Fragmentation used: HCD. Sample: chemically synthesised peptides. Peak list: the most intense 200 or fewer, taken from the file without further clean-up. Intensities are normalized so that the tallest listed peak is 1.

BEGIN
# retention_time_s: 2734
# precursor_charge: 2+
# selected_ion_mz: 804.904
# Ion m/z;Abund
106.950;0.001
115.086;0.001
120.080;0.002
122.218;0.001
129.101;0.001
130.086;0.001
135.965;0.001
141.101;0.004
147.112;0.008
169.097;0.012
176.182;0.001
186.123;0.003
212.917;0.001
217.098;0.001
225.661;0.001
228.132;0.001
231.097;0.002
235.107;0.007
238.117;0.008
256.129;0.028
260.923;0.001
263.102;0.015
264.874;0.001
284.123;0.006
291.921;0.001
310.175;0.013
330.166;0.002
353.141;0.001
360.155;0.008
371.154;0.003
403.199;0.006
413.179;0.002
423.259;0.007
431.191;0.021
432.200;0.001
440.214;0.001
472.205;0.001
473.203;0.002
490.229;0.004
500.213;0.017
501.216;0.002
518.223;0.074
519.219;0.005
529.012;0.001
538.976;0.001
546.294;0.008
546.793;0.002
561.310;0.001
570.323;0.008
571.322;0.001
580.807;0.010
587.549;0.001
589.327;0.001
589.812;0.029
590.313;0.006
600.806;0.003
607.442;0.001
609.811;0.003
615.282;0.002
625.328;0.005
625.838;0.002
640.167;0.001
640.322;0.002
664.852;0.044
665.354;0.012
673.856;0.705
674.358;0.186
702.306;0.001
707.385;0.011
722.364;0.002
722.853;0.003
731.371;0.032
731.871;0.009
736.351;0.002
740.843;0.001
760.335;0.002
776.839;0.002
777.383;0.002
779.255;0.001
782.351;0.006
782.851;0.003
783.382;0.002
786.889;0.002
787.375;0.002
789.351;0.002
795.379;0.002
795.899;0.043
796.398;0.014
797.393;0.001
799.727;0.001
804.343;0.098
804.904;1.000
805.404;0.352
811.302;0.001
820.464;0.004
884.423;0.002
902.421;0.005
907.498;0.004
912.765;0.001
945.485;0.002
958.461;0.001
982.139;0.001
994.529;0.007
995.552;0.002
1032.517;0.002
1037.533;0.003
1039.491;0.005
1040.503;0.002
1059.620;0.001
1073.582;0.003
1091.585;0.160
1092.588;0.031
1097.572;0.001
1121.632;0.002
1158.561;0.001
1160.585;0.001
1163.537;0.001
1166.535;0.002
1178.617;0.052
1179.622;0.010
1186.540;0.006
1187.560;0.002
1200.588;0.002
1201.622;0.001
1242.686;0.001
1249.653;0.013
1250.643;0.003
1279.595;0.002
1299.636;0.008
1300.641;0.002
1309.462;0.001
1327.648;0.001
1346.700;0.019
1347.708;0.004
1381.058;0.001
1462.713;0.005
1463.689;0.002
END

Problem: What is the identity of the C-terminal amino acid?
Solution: Lysine, i.e. K.

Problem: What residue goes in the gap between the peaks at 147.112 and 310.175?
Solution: The spacing comes out at 163.063. That corresponds to tyrosine (Y), residue mass 163.063.

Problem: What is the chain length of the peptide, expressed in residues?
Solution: 14 residues long.

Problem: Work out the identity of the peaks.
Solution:
* 120.080 = Imm-F
* 129.101 = y1-H2O
* 130.086 = y1-NH3
* 141.101 = int PA-CO
* 147.112 = y1
* 169.097 = int PA
* 235.107 = a2
* 238.117 = int PAS-H2O
* 256.129 = int PAS
* 263.102 = b2
* 284.123 = int DPA
* 310.175 = y2
* 360.155 = b3
* 371.154 = int DPAS
* 403.199 = a4
* 413.179 = b4-H2O
* 423.259 = y3
* 431.191 = b4
* 440.214 = int PASPS
* 490.229 = a5
* 500.213 = b5-H2O
* 501.216 = b5-H2O+i
* 518.223 = b5
* 546.294 = y9^2
* 546.793 = y9^2+i
* 570.323 = y4
* 571.322 = y4+i
* 580.807 = y10-H2O^2
* 589.812 = y10^2
* 590.313 = y10^2+i
* 625.328 = y11^2
* 664.852 = y12-H2O^2
* 665.354 = y12-H2O^2+i
* 673.856 = y12^2
* 674.358 = y12^2+i
* 702.306 = b7
* 707.385 = y5
* 722.364 = y13-H2O^2
* 722.853 = b13-H2O^2
* 731.371 = y13^2
* 731.871 = y13^2+i
* 795.899 = precursor-H2O^2
* 796.398 = precursor-H2O^2+i
* 804.904 = precursor^2
* 805.404 = precursor^2+i
* 820.464 = y6
* 902.421 = b9
* 907.498 = y7
* 994.529 = y8
* 1039.491 = b10
* 1073.582 = y9-H2O
* 1091.585 = y9
* 1092.588 = y9+i
* 1158.561 = a11
* 1178.617 = y10
* 1179.622 = y10+i
* 1186.540 = b11
* 1249.653 = y11
* 1299.636 = b12
* 1300.641 = b12+i
* 1346.700 = y12
* 1347.708 = y12+i

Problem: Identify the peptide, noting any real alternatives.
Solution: FDPASPSSLHFLYK (0.99)

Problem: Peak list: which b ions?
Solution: b2, b3, b4, b5, b7, b9, b10, b11 and b12.

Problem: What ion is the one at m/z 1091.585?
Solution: Ion: y9. m/z: 1091.585. Corresponds to the last 9 residues (PSSLHFLYK), charge 1+.